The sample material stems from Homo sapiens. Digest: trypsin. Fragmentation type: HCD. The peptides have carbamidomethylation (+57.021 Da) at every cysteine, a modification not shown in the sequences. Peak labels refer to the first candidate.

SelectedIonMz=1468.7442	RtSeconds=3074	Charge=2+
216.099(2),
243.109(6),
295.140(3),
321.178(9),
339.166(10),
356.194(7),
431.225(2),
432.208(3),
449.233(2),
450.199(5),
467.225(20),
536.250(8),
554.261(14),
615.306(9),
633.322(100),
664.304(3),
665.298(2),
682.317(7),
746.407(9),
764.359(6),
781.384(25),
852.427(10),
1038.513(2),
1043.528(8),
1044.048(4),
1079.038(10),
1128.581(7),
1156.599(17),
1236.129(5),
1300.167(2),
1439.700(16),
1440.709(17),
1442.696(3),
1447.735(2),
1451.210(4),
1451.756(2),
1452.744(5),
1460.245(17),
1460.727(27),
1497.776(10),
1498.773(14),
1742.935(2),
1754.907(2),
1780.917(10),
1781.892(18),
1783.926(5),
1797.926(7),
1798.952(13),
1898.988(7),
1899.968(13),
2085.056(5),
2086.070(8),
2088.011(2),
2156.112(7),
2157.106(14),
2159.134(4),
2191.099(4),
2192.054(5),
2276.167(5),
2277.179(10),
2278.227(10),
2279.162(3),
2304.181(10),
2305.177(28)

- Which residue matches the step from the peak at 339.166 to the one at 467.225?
  Subtraction gives 128.059, which matches the residue mass of glutamine (Q) (128.059).

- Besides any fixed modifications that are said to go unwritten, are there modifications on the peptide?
  Yes, the peptide has cyclisation to pyroglutamate on the N-terminus.

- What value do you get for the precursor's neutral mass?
  2935.474 Da; that is (m/z − 1.00728) times 2.

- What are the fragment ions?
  {"y3": 321.178, "y4": 449.233, "y6": 633.322, "y7": 746.407, "y11": 1156.599, "y14": 1497.776, "y17": 1797.926, "y18": 1898.988, "y19": 2085.056, "y20": 2156.112, "b3": 339.166, "b4": 467.225, "b5": 554.261, "b6": 682.317, "b7": 781.384, "b8": 852.427, "b9": 1038.513, "b13": 1439.700, "b20": 2191.099, "b21": 2304.181, "y4-H2O": 431.225, "y4-NH3": 432.208, "y6-H2O": 615.306, "y17-NH3": 1780.917, "b4-NH3": 450.199, "b5-H2O": 536.250, "b6-H2O": 664.304, "b6-NH3": 665.298, "b7-NH3": 764.359, "b23-NH3 2+": 1236.129, "a21": 2276.167, "p-NH3 2+": 1460.245, "int. QS": 216.099, "int. NQ": 243.109, "int. LNQ": 356.194, "b13 M+1": 1440.709, "y14 M+1": 1498.773, "y19 M+1": 2086.070, "y20 M+1": 2157.106, "a21 M+1": 2277.179}

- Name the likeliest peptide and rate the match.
  * [Gln->pyro-Glu]-QLNQSQVAWTGSRPPFPGQQIPSQSSK | very high, 99%

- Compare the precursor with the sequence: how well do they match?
  The expected m/z is 1468.7361, making the error +5.5 ppm.

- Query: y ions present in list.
  y3, y4, y6, y7, y11, y14, y17, y18, y19 and y20.

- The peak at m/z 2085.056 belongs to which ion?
  That's y19 at m/z 2085.056, in other words the last 19 residues (WTGSRPPFPGQQIPSQSSK), charge 1+.